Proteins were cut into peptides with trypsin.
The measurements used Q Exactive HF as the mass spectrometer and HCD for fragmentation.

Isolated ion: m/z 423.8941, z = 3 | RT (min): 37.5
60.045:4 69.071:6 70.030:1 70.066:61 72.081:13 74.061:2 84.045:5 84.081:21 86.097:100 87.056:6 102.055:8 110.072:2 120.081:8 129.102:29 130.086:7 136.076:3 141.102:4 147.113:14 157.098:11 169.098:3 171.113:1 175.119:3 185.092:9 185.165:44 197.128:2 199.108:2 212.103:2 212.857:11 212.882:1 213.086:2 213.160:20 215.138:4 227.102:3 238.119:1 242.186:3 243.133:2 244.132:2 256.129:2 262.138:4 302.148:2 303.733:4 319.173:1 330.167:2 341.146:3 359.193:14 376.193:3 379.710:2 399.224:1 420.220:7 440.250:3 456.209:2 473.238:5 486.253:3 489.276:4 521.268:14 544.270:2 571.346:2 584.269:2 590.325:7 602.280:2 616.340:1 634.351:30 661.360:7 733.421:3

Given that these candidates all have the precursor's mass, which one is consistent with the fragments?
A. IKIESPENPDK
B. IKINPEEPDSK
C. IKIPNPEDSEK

Candidate A, IKIESPENPDK.

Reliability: 0.99
Assignments: 60.045 immonium S; 70.066 immonium P; 74.061 y1^2; 84.045 immonium E-H2O; 84.081 immonium K-NH3; 86.097 immonium L/I; 87.056 immonium N; 102.055 immonium E; 129.102 y1-H2O; 130.086 y1-NH3; 147.113 y1; 157.098 internal SP-CO; 185.092 internal SP; 199.108 internal PE-CO; 212.103 internal NP; 213.086 internal PD; 215.138 internal IE-CO; 227.102 internal PE; 242.186 b2; 243.133 internal IE; 244.132 y2-H2O; 262.138 y2; 330.167 internal IES; 341.146 internal PEN; 359.193 y3; 399.224 b7^2; 456.209 y4-NH3; 473.238 y4; 571.346 b5; 584.269 y5-H2O; 602.280 y5
Probably co-isolated: IVITTGSR, 2+, precursor 423.76. Ions: 175.119 y1; 213.160 b2; 319.173 y3; 420.220 y4; 521.268 y5; 634.351 y6; 733.421 y7